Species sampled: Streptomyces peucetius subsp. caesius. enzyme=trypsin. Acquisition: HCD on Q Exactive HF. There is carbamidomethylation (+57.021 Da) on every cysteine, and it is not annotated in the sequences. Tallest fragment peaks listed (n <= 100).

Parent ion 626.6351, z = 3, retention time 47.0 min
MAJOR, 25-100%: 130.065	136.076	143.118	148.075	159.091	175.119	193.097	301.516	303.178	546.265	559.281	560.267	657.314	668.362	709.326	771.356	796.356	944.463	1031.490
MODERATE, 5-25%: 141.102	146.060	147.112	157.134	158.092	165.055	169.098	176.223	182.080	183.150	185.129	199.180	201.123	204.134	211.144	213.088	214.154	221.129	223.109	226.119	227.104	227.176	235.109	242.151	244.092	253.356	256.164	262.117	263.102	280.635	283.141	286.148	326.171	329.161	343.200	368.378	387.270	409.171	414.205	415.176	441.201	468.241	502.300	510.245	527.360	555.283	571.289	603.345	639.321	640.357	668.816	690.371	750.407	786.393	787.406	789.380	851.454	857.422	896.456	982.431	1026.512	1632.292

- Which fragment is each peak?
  {"175.119": "y1 +R", "303.178": "y2 +Q", "546.265": "y5 +GAD", "709.326": "y6 +Y", "796.356": "y7 +S", "982.431": "y8 +W", "343.200": "b3 +KVD", "555.283": "b5 +PD", "668.362": "b6 +L", "896.456": "b8 +PM", "158.092": "y1-NH3", "286.148": "y2-NH3", "211.144": "b2-NH3", "326.171": "b3-NH3", "244.092": "int GAD", "441.201": "int DPDL", "136.076": "immonium Y", "159.091": "immonium W"}

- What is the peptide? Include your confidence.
  1) KVDPDLPMWSYGADQR (prob. 99%)

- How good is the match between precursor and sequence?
  The theoretical value, m/z 626.6332, yields a relative error of +3.0 ppm.

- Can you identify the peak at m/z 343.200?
  That's b3 at m/z 343.200, in other words the first 3 residues (KVD), charge 1+.

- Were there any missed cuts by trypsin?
  Yes; the enzyme missed 1, after K1.

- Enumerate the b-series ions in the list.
  b3, b5, b6 and b8.